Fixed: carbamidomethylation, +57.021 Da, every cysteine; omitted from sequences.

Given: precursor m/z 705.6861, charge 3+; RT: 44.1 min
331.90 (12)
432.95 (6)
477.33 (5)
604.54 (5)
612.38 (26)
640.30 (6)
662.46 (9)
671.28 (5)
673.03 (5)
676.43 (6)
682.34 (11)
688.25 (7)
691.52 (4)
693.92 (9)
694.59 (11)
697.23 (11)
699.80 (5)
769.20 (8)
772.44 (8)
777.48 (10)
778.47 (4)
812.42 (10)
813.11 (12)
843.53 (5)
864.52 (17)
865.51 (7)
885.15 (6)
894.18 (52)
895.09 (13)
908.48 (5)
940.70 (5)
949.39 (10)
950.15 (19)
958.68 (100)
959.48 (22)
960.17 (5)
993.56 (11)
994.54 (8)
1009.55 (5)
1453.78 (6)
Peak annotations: 477.33 [y5], 662.46 [y7], 777.48 [y8], 864.52 [y9], 432.95 [y9++], 993.56 [y10], 604.54 [y12++], 769.20 [y15++], 812.42 [y16++], 894.18 [y17++], 958.68 [y18++], 682.34 [y19+++], 908.48 [b8], 1009.55 [b9], 1453.78 [b13], 885.15 [y17-H2O++], 331.90 [y7++ or y10+++], 699.80 [parent-H2O+++], 865.51 [y9 isotope], 994.54 [y10 isotope]
What it could be:
* AKEYSSEITIESDGKSVSGK	99%
Modifications: none; Calculated mass: 2114.0379 Da; Precursor mass error: -0.7 ppm; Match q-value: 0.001; Neutral mass: 2114.036 Da

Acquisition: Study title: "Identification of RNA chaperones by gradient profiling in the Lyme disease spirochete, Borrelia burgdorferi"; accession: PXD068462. Taxonomy: Borreliella burgdorferi. Recorded for this sample: run type: fraction series; strain: B31-5A4; material: cell lysate; medium: BSK-II medium; extract: glycerol gradient 10-40% fraction; fraction: fraction 1. Proteins were digested with trypsin. Acquisition details: instrument LTQ Orbitrap Velos, fragmentation CID. Expect fragment mass errors of up to 0.5 m/z.